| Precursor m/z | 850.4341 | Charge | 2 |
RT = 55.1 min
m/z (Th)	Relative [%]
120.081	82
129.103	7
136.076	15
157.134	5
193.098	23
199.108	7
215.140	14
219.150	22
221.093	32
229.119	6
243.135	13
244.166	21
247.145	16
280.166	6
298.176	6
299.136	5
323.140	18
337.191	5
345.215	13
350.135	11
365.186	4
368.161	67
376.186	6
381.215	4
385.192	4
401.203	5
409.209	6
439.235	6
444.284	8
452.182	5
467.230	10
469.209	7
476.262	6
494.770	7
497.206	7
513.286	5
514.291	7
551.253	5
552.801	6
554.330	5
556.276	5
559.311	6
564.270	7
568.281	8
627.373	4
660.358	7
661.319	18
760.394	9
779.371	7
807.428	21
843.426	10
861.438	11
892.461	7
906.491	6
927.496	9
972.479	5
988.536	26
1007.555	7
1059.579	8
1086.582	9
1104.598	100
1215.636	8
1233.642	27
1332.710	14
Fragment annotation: 244.166 is y2 | 345.215 is y3 | 444.284 is y4 | 559.311 is y5 | 660.358 is y6 | 807.428 is y7 | 906.491 is y8 | 1104.598 is y10 | 552.801 is y10^2 | 1233.642 is y11 | 1332.710 is y12 | 221.093 is b2 | 368.161 is b3 | 467.230 is b4 | 129.103 is y1-H2O | 1086.582 is y10-H2O | 1215.636 is y11-H2O | 193.098 is a2 | 439.235 is a4 | 199.108 is int(PT) | 219.150 is int(FV-CO) | 229.119 is int(VE) | 247.145 is int(FV) | 280.166 is int(PTV-H2O) | 298.176 is int(PTV) | 376.186 is int(FVE) | 661.319 is int(PTVFTD) | 120.081 is imm(F) | 136.076 is imm(Y)
Best hit: GYFVEPTVFTDVTPK
How sure: near certain
Modified residues: none; Precursor mass error: +1.9 ppm; Bonds covered: 11 of 14; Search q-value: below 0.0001

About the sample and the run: The origin of the sample is Fusarium graminearum. The study characterises heat shock-induced stress granule-like structures in the wheat pathogen Fusarium graminearum, using purification followed by RNA-seq and proteomics. Proteins in the stress granule-enriched fraction were compared with whole-cell lysate under heat shock to find putative stress granule components, such as the mRNA export factor FgYra1. Recorded for this sample: extract: stress granule-enriched fraction. The digesting enzyme was trypsin. The spectra were recorded on Q Exactive.